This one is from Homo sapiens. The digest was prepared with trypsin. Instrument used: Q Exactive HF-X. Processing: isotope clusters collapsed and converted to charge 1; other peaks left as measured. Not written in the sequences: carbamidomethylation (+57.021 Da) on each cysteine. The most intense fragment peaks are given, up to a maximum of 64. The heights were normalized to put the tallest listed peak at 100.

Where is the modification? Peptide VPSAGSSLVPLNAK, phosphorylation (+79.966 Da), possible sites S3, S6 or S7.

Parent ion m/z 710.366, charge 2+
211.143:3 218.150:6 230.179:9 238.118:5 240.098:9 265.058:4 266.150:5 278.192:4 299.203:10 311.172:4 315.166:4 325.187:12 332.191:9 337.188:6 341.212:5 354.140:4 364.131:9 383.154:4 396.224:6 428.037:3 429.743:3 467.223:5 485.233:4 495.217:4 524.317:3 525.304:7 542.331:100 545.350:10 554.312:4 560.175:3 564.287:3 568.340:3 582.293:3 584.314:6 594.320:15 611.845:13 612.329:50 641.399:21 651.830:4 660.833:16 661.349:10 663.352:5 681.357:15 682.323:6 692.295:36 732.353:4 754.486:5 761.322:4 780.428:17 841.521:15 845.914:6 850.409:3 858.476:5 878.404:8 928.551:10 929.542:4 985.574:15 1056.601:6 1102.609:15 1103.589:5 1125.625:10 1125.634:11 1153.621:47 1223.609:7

The observation of b3 at 364.131, y9 at 928.551 and y10 at 985.574 is consistent with S3 and inconsistent with S6. A modification at S3 accounts for y8 at 841.521, y9 at 928.551 and y10 at 985.574, whereas one at S7 does not. The modification sits at S3, so the peptide is VPS[+79.9663]AGSSLVPLNAK.

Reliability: 0.99
Identified fragments:
211.143: int(PL)
218.150: y2
265.058: int(PS[+79.9663])
266.150: b3-H3PO4
315.166: y3-NH3
325.187: int(PLN)
332.191: y3
337.188: b4-H3PO4
364.131: b3
396.224: int(PLNA)
525.304: y5-NH3
542.331: y5
611.845: y13-H3PO4(2+)
641.399: y6
651.830: y13-H2O(2+)
660.833: y13(2+)
681.357: b8-H3PO4
754.486: y7
761.322: b8-H2O
780.428: b9-H3PO4
841.521: y8
850.409: a9
878.404: b9
928.551: y9
985.574: y10
1056.601: y11
1125.625: y12-H3PO4
1223.609: y12